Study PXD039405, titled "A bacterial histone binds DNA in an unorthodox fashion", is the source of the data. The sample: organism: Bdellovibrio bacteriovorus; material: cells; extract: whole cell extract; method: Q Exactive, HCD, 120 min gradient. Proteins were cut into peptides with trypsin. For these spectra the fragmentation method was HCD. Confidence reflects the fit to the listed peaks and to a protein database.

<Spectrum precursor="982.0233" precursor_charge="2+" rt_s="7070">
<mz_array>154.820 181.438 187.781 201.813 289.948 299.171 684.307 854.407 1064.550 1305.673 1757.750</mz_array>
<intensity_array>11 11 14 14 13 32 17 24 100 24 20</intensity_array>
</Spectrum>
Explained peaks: 684.307 -> y5, 854.407 -> y7, 1064.550 -> y9, 1305.673 -> y11, 299.171 -> b3
Ranked matches:
1) LNAVM(ox)IQIPIGLEDQHR (probable, 90%)
Formula: C85H143N25O26S
Precursor mass error: -1.9 ppm
Cleavages seen: 5 of 16
Observed mass: 1962.032 Da